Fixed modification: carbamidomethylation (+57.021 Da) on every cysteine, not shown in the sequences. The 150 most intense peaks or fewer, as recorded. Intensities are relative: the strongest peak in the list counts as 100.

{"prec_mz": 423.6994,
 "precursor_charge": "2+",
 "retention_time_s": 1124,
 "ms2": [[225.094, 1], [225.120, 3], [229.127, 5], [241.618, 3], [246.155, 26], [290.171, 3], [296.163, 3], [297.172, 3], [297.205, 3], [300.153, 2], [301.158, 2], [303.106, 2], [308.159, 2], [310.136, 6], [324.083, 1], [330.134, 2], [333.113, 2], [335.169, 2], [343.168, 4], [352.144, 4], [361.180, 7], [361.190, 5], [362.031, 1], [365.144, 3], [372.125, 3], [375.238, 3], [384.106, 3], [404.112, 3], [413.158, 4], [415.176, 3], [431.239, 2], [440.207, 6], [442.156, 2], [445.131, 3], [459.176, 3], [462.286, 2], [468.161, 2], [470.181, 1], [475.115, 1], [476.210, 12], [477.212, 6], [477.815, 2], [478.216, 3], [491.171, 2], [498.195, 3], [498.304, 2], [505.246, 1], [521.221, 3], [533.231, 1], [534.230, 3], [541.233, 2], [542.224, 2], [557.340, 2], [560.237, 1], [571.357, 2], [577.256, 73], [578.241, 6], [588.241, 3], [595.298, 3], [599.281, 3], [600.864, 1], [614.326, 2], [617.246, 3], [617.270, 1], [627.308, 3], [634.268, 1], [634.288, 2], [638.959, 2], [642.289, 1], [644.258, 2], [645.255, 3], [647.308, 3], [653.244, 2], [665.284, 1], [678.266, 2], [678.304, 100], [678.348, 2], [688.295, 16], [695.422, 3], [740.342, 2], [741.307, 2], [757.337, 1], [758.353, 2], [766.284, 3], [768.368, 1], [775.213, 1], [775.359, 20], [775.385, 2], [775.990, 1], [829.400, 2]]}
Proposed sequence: APTTDDAR
How sure: 99%
PTMs: none
Calculated monoisotopic mass: 845.3879 Da
Mass error: -4.3 ppm
Cleavages seen: 6 of 7
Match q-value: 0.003
From protein: Tryptophan synthase alpha chain (trpA, B8H661)
Organism: Caulobacter vibrioides
Observed mass: 845.384 Da
Cleavage: one end was not made by the enzyme
Order not shown by the fragments: A7-R8
Fragment ions:
y2-NH3 229.13
y2 246.16
int(PTT) 300.15
y3-H2O 343.17
y3 361.18
y4-NH3 459.18
y4 476.21
y4 13C 477.21
y4 13C2 478.22
y5-NH3 560.24
y5 577.26
y6 678.30
y7-H2O 757.34
y7 775.36

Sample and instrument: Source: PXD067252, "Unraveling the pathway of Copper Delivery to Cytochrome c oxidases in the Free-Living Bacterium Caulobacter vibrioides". Species sampled: Caulobacter vibrioides NA1000. Sample details: strain: NA1000; material: whole cells. Cleaved with trypsin. Instrument used: timsTOF Pro.